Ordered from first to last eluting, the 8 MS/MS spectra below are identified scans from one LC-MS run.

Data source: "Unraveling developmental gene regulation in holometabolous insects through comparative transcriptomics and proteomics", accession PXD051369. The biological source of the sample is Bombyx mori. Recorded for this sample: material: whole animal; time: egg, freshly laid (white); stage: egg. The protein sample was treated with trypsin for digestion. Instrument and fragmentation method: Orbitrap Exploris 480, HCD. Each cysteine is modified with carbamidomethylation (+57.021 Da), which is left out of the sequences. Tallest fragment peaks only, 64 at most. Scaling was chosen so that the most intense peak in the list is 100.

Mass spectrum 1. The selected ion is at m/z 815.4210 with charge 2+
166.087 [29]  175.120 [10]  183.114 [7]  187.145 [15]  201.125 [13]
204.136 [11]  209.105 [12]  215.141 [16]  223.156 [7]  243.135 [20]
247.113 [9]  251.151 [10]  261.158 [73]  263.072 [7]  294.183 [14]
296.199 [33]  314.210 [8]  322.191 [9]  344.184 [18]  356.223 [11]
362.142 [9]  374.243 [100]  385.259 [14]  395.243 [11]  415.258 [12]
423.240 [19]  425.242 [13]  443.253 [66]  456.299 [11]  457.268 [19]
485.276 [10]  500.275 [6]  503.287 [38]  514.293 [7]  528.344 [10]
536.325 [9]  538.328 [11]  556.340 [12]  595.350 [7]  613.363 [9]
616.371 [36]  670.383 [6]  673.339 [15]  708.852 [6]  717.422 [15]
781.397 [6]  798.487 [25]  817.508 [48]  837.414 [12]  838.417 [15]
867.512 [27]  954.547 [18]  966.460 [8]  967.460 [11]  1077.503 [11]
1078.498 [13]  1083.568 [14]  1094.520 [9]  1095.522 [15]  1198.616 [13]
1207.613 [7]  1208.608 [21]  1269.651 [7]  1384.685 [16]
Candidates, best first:
- TLAHLQEGPSSGSAFK (good)
Precursor mass error: +7.1 ppm | Matched intensity: 13% | Observed mass: 1628.827 Da
Peak identities:
166.087 [29][unknown]  175.120 [10][unknown]  183.114 [7][unknown]  187.145 [15][a2+]  201.125 [13][unknown]
204.136 [11][unknown]  209.105 [12][unknown]  215.141 [16][b2+]  223.156 [7][unknown]  243.135 [20][unknown]
247.113 [9][unknown]  251.151 [10][unknown]  261.158 [73][unknown]  263.072 [7][unknown]  294.183 [14][y2+]
296.199 [33][unknown]  314.210 [8][unknown]  322.191 [9][unknown]  344.184 [18][unknown]  356.223 [11][unknown]
362.142 [9][unknown]  374.243 [100][unknown]  385.259 [14][unknown]  395.243 [11][a4+]  415.258 [12][unknown]
423.240 [19][b4+]  425.242 [13][unknown]  443.253 [66][unknown]  456.299 [11][unknown]  457.268 [19][unknown]
485.276 [10][unknown]  500.275 [6][unknown]  503.287 [38][unknown]  514.293 [7][unknown]  528.344 [10][unknown]
536.325 [9][b5+]  538.328 [11][unknown]  556.340 [12][unknown]  595.350 [7][unknown]  613.363 [9][unknown]
616.371 [36][unknown]  670.383 [6][unknown]  673.339 [15][unknown]  708.852 [6][unknown]  717.422 [15][unknown]
781.397 [6][unknown]  798.487 [25][unknown]  817.508 [48][unknown]  837.414 [12][y9+]  838.417 [15][unknown]
867.512 [27][unknown]  954.547 [18][unknown]  966.460 [8][y10+]  967.460 [11][unknown]  1077.503 [11][y11-NH3+]
1078.498 [13][y11-NH3+ isotope]  1083.568 [14][unknown]  1094.520 [9][y11+]  1095.522 [15][unknown]  1198.616 [13][unknown]
1207.613 [7][y12+]  1208.608 [21][unknown]  1269.651 [7][unknown]  1384.685 [16][unknown]

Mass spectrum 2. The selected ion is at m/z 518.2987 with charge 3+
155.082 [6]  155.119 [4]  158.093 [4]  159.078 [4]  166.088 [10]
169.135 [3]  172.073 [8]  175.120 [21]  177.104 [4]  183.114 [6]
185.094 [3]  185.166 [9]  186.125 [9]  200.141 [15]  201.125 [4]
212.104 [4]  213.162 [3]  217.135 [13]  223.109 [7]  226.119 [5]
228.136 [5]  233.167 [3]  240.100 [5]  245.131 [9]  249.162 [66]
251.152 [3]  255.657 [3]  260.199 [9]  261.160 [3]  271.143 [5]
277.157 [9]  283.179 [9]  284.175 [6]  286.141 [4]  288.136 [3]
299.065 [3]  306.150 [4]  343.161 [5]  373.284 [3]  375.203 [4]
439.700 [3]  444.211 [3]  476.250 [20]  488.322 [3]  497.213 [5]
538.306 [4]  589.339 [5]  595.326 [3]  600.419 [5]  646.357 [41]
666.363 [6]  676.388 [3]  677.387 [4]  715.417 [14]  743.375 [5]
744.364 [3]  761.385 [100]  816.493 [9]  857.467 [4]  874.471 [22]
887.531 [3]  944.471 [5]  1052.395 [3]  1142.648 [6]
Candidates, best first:
- AGPGKPSAATDNLLIK (good)
Precursor mass error: +7.9 ppm | Matched intensity: 8% | Observed mass: 1551.874 Da
Peak identities:
155.082 [6][unknown]  155.119 [4][unknown]  158.093 [4][unknown]  159.078 [4][unknown]  166.088 [10][unknown]
169.135 [3][unknown]  172.073 [8][unknown]  175.120 [21][unknown]  177.104 [4][unknown]  183.114 [6][unknown]
185.094 [3][unknown]  185.166 [9][unknown]  186.125 [9][unknown]  200.141 [15][unknown]  201.125 [4][unknown]
212.104 [4][unknown]  213.162 [3][unknown]  217.135 [13][unknown]  223.109 [7][unknown]  226.119 [5][b3+]
228.136 [5][unknown]  233.167 [3][unknown]  240.100 [5][unknown]  245.131 [9][unknown]  249.162 [66][unknown]
251.152 [3][unknown]  255.657 [3][unknown]  260.199 [9][y2+]  261.160 [3][unknown]  271.143 [5][unknown]
277.157 [9][unknown]  283.179 [9][unknown]  284.175 [6][unknown]  286.141 [4][unknown]  288.136 [3][unknown]
299.065 [3][unknown]  306.150 [4][unknown]  343.161 [5][unknown]  373.284 [3][y3+]  375.203 [4][unknown]
439.700 [3][unknown]  444.211 [3][unknown]  476.250 [20][unknown]  488.322 [3][unknown]  497.213 [5][unknown]
538.306 [4][unknown]  589.339 [5][unknown]  595.326 [3][b7+]  600.419 [5][y5+]  646.357 [41][unknown]
666.363 [6][b8+]  676.388 [3][unknown]  677.387 [4][unknown]  715.417 [14][unknown]  743.375 [5][unknown]
744.364 [3][unknown]  761.385 [100][unknown]  816.493 [9][y7+]  857.467 [4][unknown]  874.471 [22][unknown]
887.531 [3][y8+]  944.471 [5][unknown]  1052.395 [3][unknown]  1142.648 [6][y11+]
Further peaks fit a co-eluting peptide: YLDGLTAER (2+, m/z 519.27): y1+ 175.120, b2+ 277.157, y3+ 375.203, y4+ 476.250, y5+ 589.339, y6+ 646.357, y7+ 761.385, y8+ 874.471

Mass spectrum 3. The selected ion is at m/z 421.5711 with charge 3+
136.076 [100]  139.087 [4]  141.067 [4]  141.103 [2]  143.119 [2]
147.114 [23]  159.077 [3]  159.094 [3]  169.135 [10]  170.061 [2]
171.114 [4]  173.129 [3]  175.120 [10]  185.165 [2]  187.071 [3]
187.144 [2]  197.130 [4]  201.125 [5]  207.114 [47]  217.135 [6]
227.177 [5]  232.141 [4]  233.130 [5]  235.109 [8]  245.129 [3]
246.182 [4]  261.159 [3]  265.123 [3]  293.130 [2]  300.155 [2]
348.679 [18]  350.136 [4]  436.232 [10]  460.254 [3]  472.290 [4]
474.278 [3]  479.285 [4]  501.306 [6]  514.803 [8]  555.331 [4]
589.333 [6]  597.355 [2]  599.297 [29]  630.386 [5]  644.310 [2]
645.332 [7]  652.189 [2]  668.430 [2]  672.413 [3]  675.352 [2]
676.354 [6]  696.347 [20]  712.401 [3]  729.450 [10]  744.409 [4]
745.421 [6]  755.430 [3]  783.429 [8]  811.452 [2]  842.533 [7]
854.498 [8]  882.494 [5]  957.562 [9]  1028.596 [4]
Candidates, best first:
- AYADLVRPMVK (firm)
Precursor mass error: +4.9 ppm | Matched intensity: 49% | Observed mass: 1261.691 Da
Peak identities:
136.076 [100][imm Y]  139.087 [4][unknown]  141.067 [4][unknown]  141.103 [2][unknown]  143.119 [2][unknown]
147.114 [23][y1+]  159.077 [3][internal AD-CO]  159.094 [3][unknown]  169.135 [10][unknown]  170.061 [2][unknown]
171.114 [4][unknown]  173.129 [3][unknown]  175.120 [10][unknown]  185.165 [2][unknown]  187.071 [3][internal AD]
187.144 [2][unknown]  197.130 [4][unknown]  201.125 [5][unknown]  207.114 [47][a2+]  217.135 [6][unknown]
227.177 [5][unknown]  232.141 [4][unknown]  233.130 [5][unknown]  235.109 [8][b2+]  245.129 [3][unknown]
246.182 [4][y2+]  261.159 [3][unknown]  265.123 [3][unknown]  293.130 [2][unknown]  300.155 [2][internal ADL]
348.679 [18][unknown]  350.136 [4][internal YAD]  436.232 [10][unknown]  460.254 [3][unknown]  472.290 [4][unknown]
474.278 [3][y4+]  479.285 [4][y8++]  501.306 [6][unknown]  514.803 [8][y9++]  555.331 [4][unknown]
589.333 [6][unknown]  597.355 [2][unknown]  599.297 [29][unknown]  630.386 [5][y5+]  644.310 [2][unknown]
645.332 [7][unknown]  652.189 [2][unknown]  668.430 [2][unknown]  672.413 [3][unknown]  675.352 [2][unknown]
676.354 [6][unknown]  696.347 [20][unknown]  712.401 [3][unknown]  729.450 [10][y6+]  744.409 [4][unknown]
745.421 [6][unknown]  755.430 [3][unknown]  783.429 [8][unknown]  811.452 [2][unknown]  842.533 [7][y7+]
854.498 [8][unknown]  882.494 [5][unknown]  957.562 [9][y8+]  1028.596 [4][y9+]

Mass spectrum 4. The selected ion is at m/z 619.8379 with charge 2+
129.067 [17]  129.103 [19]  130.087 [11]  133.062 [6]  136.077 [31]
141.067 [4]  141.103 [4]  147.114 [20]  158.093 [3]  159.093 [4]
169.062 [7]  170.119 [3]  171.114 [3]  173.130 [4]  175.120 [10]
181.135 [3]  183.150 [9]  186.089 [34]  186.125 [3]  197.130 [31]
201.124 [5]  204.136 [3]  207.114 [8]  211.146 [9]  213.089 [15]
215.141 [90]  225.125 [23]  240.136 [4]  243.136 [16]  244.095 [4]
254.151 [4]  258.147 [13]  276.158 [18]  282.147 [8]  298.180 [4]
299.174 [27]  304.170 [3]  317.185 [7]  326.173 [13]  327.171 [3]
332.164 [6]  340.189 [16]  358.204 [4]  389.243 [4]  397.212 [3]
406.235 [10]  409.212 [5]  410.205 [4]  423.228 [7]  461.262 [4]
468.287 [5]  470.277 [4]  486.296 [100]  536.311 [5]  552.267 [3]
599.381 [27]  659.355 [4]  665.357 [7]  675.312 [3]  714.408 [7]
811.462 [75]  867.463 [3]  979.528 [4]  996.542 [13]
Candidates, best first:
- EIGQPDIPIEK (firm)
Precursor mass error: +4.7 ppm | Matched intensity: 75% | Observed mass: 1237.661 Da
Peak identities:
129.067 [17][unknown]  129.103 [19][y1-H2O+]  130.087 [11][y1-NH3+]  133.062 [6][unknown]  136.077 [31][unknown]
141.067 [4][unknown]  141.103 [4][unknown]  147.114 [20][y1+]  158.093 [3][internal GQ-CO]  159.093 [4][unknown]
169.062 [7][unknown]  170.119 [3][unknown]  171.114 [3][internal IG]  173.130 [4][unknown]  175.120 [10][unknown]
181.135 [3][unknown]  183.150 [9][internal IP-CO]  186.089 [34][internal GQ]  186.125 [3][unknown]  197.130 [31][unknown]
201.124 [5][unknown]  204.136 [3][unknown]  207.114 [8][unknown]  211.146 [9][internal IP]  213.089 [15][internal PD]
215.141 [90][a2+]  225.125 [23][b2-H2O+]  240.136 [4][unknown]  243.136 [16][b2+]  244.095 [4][unknown]
254.151 [4][unknown]  258.147 [13][y2-H2O+]  276.158 [18][y2+]  282.147 [8][b3-H2O+]  298.180 [4][unknown]
299.174 [27][internal IGQ]  304.170 [3][unknown]  317.185 [7][unknown]  326.173 [13][internal PDI]  327.171 [3][unknown]
332.164 [6][unknown]  340.189 [16][internal PIE]  358.204 [4][unknown]  389.243 [4][y3+]  397.212 [3][unknown]
406.235 [10][y7++]  409.212 [5][unknown]  410.205 [4][b4-H2O+]  423.228 [7][internal PDIP]  461.262 [4][y8-H2O++]
468.287 [5][y4-H2O+]  470.277 [4][unknown]  486.296 [100][y4+]  536.311 [5][internal PDIPI]  552.267 [3][unknown]
599.381 [27][y5+]  659.355 [4][unknown]  665.357 [7][internal PDIPIE]  675.312 [3][unknown]  714.408 [7][y6+]
811.462 [75][y7+]  867.463 [3][unknown]  979.528 [4][unknown]  996.542 [13][y9+]

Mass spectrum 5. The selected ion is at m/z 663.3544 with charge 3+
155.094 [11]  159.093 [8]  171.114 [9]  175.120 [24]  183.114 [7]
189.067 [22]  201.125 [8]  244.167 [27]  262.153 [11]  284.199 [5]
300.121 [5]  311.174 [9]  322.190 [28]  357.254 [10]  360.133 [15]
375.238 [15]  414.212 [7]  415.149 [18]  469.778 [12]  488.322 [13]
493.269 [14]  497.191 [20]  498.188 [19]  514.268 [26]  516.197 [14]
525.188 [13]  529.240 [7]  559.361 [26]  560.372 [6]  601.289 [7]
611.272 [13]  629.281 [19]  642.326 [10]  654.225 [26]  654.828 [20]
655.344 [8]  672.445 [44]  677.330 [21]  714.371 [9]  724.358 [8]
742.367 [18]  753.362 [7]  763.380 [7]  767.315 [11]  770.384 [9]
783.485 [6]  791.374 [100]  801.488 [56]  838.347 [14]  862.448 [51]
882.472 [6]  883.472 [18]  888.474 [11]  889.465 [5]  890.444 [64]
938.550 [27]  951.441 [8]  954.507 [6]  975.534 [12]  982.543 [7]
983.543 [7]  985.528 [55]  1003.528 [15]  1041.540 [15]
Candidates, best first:
- RIEDYNVLPSDDTILPK (firm)
Precursor mass error: +7.6 ppm | Matched intensity: 42% | Observed mass: 1987.041 Da
Peak identities:
155.094 [11][unknown]  159.093 [8][unknown]  171.114 [9][unknown]  175.120 [24][unknown]  183.114 [7][unknown]
189.067 [22][unknown]  201.125 [8][unknown]  244.167 [27][y2+]  262.153 [11][unknown]  284.199 [5][unknown]
300.121 [5][internal PSD]  311.174 [9][unknown]  322.190 [28][unknown]  357.254 [10][y3+]  360.133 [15][unknown]
375.238 [15][unknown]  414.212 [7][unknown]  415.149 [18][internal PSDD]  469.778 [12][unknown]  488.322 [13][unknown]
493.269 [14][y9++]  497.191 [20][unknown]  498.188 [19][unknown]  514.268 [26][b4+]  516.197 [14][internal PSDDT]
525.188 [13][unknown]  529.240 [7][unknown]  559.361 [26][unknown]  560.372 [6][unknown]  601.289 [7][unknown]
611.272 [13][unknown]  629.281 [19][internal PSDDTI]  642.326 [10][unknown]  654.225 [26][unknown]  654.828 [20][unknown]
655.344 [8][unknown]  672.445 [44][unknown]  677.330 [21][b5+]  714.371 [9][unknown]  724.358 [8][unknown]
742.367 [18][unknown]  753.362 [7][unknown]  763.380 [7][a6+]  767.315 [11][unknown]  770.384 [9][unknown]
783.485 [6][unknown]  791.374 [100][b6+]  801.488 [56][unknown]  838.347 [14][unknown]  862.448 [51][a7+]
882.472 [6][unknown]  883.472 [18][unknown]  888.474 [11][y8+]  889.465 [5][unknown]  890.444 [64][b7+]
938.550 [27][unknown]  951.441 [8][unknown]  954.507 [6][unknown]  975.534 [12][a8+]  982.543 [7][unknown]
983.543 [7][unknown]  985.528 [55][y9+]  1003.528 [15][b8+]  1041.540 [15][unknown]

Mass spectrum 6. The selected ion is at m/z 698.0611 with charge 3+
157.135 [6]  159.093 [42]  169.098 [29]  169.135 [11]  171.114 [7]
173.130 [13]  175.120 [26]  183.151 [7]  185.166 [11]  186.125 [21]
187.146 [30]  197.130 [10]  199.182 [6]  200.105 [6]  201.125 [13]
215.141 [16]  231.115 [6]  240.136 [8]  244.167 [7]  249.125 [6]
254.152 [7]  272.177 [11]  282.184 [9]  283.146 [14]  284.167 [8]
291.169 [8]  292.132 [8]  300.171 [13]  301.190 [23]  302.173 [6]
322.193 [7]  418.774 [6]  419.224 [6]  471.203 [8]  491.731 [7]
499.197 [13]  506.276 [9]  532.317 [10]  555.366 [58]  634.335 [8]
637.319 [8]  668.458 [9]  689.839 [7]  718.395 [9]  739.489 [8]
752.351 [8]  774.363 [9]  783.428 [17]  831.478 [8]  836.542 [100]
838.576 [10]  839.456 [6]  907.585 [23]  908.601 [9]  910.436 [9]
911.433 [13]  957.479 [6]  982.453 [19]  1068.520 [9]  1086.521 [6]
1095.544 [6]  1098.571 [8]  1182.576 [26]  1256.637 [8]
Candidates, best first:
- GKNPPTNFETVAPAIPVLAR (good)
Precursor mass error: +6.6 ppm | Matched intensity: 48% | Observed mass: 2091.161 Da
Peak identities:
157.135 [6][unknown]  159.093 [42][unknown]  169.098 [29][b2-NH3+]  169.135 [11][internal PV-CO]  171.114 [7][internal VA]
173.130 [13][internal TV-CO]  175.120 [26][y1+]  183.151 [7][unknown]  185.166 [11][unknown]  186.125 [21][b2+]
187.146 [30][unknown]  197.130 [10][internal PV]  199.182 [6][unknown]  200.105 [6][unknown]  201.125 [13][internal TV]
215.141 [16][unknown]  231.115 [6][unknown]  240.136 [8][internal APA]  244.167 [7][unknown]  249.125 [6][unknown]
254.152 [7][unknown]  272.177 [11][a3+]  282.184 [9][internal PAI]  283.146 [14][b3-NH3+]  284.167 [8][unknown]
291.169 [8][unknown]  292.132 [8][unknown]  300.171 [13][b3+]  301.190 [23][unknown]  302.173 [6][unknown]
322.193 [7][unknown]  418.774 [6][y8++]  419.224 [6][unknown]  471.203 [8][unknown]  491.731 [7][unknown]
499.197 [13][unknown]  506.276 [9][unknown]  532.317 [10][unknown]  555.366 [58][y5+]  634.335 [8][unknown]
637.319 [8][unknown]  668.458 [9][y6+]  689.839 [7][unknown]  718.395 [9][unknown]  739.489 [8][y7+]
752.351 [8][unknown]  774.363 [9][unknown]  783.428 [17][unknown]  831.478 [8][unknown]  836.542 [100][y8+]
838.576 [10][unknown]  839.456 [6][unknown]  907.585 [23][y9+]  908.601 [9][unknown]  910.436 [9][unknown]
911.433 [13][unknown]  957.479 [6][unknown]  982.453 [19][unknown]  1068.520 [9][b10-H2O+]  1086.521 [6][b10+]
1095.544 [6][unknown]  1098.571 [8][unknown]  1182.576 [26][unknown]  1256.637 [8][b12+]

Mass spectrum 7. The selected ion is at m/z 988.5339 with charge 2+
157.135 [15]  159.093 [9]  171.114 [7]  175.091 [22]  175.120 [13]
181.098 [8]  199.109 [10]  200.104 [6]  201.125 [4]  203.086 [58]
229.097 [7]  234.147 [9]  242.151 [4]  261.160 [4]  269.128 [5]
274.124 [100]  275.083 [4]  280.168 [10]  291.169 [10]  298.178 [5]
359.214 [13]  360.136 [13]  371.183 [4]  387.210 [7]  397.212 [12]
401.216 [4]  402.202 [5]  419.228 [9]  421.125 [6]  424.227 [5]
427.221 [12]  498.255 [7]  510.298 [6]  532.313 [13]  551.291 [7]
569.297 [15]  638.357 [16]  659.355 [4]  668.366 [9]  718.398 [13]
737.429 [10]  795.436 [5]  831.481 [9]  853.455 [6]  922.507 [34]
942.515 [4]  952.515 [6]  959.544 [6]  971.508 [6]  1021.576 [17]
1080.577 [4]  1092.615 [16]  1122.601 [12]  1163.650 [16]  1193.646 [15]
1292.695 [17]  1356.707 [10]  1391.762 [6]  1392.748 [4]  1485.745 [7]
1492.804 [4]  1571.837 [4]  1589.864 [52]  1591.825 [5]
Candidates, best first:
- AMAIPTVEAAVGQVGAIYSK (firm)
Precursor mass error: +4.2 ppm | Matched intensity: 65% | Observed mass: 1975.053 Da
Peak identities:
157.135 [15][unknown]  159.093 [9][unknown]  171.114 [7][internal AV]  175.091 [22][a2+]  175.120 [13][unknown]
181.098 [8][internal PT-H2O]  199.109 [10][internal PT]  200.104 [6][unknown]  201.125 [4][internal TV]  203.086 [58][b2+]
229.097 [7][unknown]  234.147 [9][y2+]  242.151 [4][internal AAV]  261.160 [4][unknown]  269.128 [5][unknown]
274.124 [100][b3+]  275.083 [4][unknown]  280.168 [10][internal PTV-H2O]  291.169 [10][unknown]  298.178 [5][internal PTV]
359.214 [13][a4+]  360.136 [13][unknown]  371.183 [4][unknown]  387.210 [7][b4+]  397.212 [12][y3+]
401.216 [4][unknown]  402.202 [5][unknown]  419.228 [9][unknown]  421.125 [6][unknown]  424.227 [5][unknown]
427.221 [12][internal PTVE]  498.255 [7][unknown]  510.298 [6][y4+]  532.313 [13][unknown]  551.291 [7][unknown]
569.297 [15][internal PTVEAA]  638.357 [16][y6+]  659.355 [4][unknown]  668.366 [9][unknown]  718.398 [13][unknown]
737.429 [10][y7+]  795.436 [5][y16++]  831.481 [9][unknown]  853.455 [6][unknown]  922.507 [34][y9+]
942.515 [4][unknown]  952.515 [6][unknown]  959.544 [6][unknown]  971.508 [6][unknown]  1021.576 [17][y10+]
1080.577 [4][unknown]  1092.615 [16][y11+]  1122.601 [12][unknown]  1163.650 [16][y12+]  1193.646 [15][unknown]
1292.695 [17][y13+]  1356.707 [10][unknown]  1391.762 [6][y14+]  1392.748 [4][unknown]  1485.745 [7][unknown]
1492.804 [4][y15+]  1571.837 [4][unknown]  1589.864 [52][y16+]  1591.825 [5][unknown]

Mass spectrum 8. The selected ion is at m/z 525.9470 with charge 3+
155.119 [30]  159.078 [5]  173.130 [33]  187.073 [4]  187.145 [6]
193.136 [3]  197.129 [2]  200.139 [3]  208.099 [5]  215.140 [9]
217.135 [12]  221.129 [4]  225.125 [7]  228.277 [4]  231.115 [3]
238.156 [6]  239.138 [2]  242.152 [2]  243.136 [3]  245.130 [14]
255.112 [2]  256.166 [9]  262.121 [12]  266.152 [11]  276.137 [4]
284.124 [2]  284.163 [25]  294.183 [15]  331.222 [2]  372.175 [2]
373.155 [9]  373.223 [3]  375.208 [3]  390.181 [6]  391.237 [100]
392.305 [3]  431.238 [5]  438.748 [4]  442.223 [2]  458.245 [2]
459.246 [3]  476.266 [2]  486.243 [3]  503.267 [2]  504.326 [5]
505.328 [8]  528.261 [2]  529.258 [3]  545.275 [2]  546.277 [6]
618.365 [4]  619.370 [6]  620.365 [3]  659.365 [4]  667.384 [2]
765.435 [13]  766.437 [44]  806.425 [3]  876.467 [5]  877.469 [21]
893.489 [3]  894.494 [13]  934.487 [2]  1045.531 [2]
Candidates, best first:
- GEITLQQFLDHFK (good)
Precursor mass error: +6.3 ppm | Matched intensity: 8% | Observed mass: 1574.819 Da
Peak identities:
155.119 [30][unknown]  159.078 [5][a2+]  173.130 [33][unknown]  187.073 [4][b2+]  187.145 [6][unknown]
193.136 [3][unknown]  197.129 [2][unknown]  200.139 [3][unknown]  208.099 [5][unknown]  215.140 [9][unknown]
217.135 [12][unknown]  221.129 [4][unknown]  225.125 [7][unknown]  228.277 [4][unknown]  231.115 [3][unknown]
238.156 [6][unknown]  239.138 [2][unknown]  242.152 [2][unknown]  243.136 [3][unknown]  245.130 [14][unknown]
255.112 [2][unknown]  256.166 [9][unknown]  262.121 [12][unknown]  266.152 [11][unknown]  276.137 [4][unknown]
284.124 [2][unknown]  284.163 [25][unknown]  294.183 [15][y2+]  331.222 [2][unknown]  372.175 [2][unknown]
373.155 [9][unknown]  373.223 [3][unknown]  375.208 [3][unknown]  390.181 [6][unknown]  391.237 [100][unknown]
392.305 [3][unknown]  431.238 [5][y3+]  438.748 [4][unknown]  442.223 [2][unknown]  458.245 [2][unknown]
459.246 [3][unknown]  476.266 [2][unknown]  486.243 [3][unknown]  503.267 [2][unknown]  504.326 [5][unknown]
505.328 [8][unknown]  528.261 [2][y4-H2O+]  529.258 [3][unknown]  545.275 [2][unknown]  546.277 [6][y4+]
618.365 [4][unknown]  619.370 [6][unknown]  620.365 [3][unknown]  659.365 [4][unknown]  667.384 [2][unknown]
765.435 [13][unknown]  766.437 [44][unknown]  806.425 [3][y6+]  876.467 [5][unknown]  877.469 [21][unknown]
893.489 [3][unknown]  894.494 [13][unknown]  934.487 [2][y7+]  1045.531 [2][unknown]